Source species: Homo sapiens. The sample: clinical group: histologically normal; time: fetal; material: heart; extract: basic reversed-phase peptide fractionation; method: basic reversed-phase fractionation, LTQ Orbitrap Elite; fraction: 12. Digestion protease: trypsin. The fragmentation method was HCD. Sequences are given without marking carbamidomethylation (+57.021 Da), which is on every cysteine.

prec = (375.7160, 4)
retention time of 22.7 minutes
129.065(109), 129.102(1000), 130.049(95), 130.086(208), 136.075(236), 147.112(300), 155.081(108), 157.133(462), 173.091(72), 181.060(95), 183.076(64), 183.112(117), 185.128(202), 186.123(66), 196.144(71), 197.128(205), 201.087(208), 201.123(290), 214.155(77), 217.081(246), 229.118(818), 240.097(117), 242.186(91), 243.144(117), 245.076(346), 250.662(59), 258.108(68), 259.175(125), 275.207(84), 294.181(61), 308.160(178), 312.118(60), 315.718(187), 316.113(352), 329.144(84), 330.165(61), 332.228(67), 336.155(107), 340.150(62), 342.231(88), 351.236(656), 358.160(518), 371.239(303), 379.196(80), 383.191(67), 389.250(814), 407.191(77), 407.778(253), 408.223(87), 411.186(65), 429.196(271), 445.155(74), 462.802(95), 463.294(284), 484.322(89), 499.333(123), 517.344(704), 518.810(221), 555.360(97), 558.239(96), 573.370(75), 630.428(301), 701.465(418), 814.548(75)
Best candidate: LDEAEQIALKGGKK (prob. 50%); alternatively LDEAEQLALKGGKK (prob. 50%)
These differ only by I and L, which have the same mass.
Precursor neutral mass: 1498.835 Da
Explained peaks, assuming the first: 129.102 (y1-H2O), 130.086 (y1-NH3), 147.112 (y1), 157.133 (IA-CO internal), 173.091 (EA-CO internal), 183.076 (EA-H2O internal), 185.128 (IA internal), 186.123 (KG internal), 201.087 (EA internal), 201.123 (a2), 217.081 (DE-CO internal), 229.118 (b2), 240.097 (EQ-H2O internal), 242.186 (LK internal), 243.144 (KGG internal), 245.076 (DE internal), 250.662 (y5-NH3²⁺), 258.108 (EQ internal), 259.175 (y5²⁺), 275.207 (y2), 315.718 (y6²⁺), 316.113 (DEA internal), 329.144 (AEQ internal), 330.165 (a3), 332.228 (y3), 340.150 (b3-H2O), 351.236 (y7²⁺), 358.160 (b3), 371.239 (y4-H2O), 389.250 (y4), 407.778 (y8²⁺), 411.186 (b4-H2O), 429.196 (b4), 445.155 (DEAE internal), 463.294 (y9-NH3²⁺), 517.344 (y5), 558.239 (b5), 630.428 (y6), 701.465 (y7), 814.548 (y8)